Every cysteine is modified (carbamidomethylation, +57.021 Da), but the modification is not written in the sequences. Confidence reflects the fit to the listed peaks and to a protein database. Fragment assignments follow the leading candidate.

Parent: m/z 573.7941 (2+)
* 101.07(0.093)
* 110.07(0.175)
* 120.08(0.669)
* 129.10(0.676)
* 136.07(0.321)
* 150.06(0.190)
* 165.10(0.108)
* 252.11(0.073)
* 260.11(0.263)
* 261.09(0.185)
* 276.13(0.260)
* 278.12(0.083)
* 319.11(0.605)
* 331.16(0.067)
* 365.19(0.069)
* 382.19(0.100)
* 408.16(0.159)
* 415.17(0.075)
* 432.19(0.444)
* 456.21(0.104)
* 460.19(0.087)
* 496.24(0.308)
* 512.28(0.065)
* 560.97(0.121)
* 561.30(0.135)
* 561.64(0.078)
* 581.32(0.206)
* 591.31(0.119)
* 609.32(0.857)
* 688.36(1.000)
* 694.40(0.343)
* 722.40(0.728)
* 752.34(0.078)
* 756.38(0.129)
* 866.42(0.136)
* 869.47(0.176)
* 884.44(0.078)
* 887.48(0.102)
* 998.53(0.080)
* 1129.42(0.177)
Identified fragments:
ion	m/z
y1 +M	150.06
y2 +Q	278.12
b3 +IMH	382.19
b4 +N	496.24
b5 +L	609.32
b6 +I	722.40
b7 +F	869.47
y2-H2O	260.11
y2-NH3	261.09
y3-NH3	408.16
a5	581.32
a6	694.40
internal HNL	365.19
Q immonium	101.07
H immonium	110.07
F immonium	120.08
Proposed peptide: IMHNLIFQM
Reliability: 99%
Formula: C52H83N13O12S2 | Theoretical neutral mass: 1145.5726 Da | Error: +0.9 ppm | Matched intensity: 47% | Backbone bonds with an ion: 6 of 8 | Neutral mass: 1145.574 Da | Residues the ladder does not order: I1-H3

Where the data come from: Recorded for this sample: organism: Homo sapiens infected with Mycobacterium bovis BCG; strain: THP-1; material: macrophage-like cells (PMA-differentiated); treatment: infection with BCG-GFP; extract: HLA class I-bound peptides (W6/32 immunoprecipitation); fraction: pooled even HPLC fractions. Digestion: none; peptides measured without protease treatment. For these measurements the instrument was Orbitrap Fusion Lumos.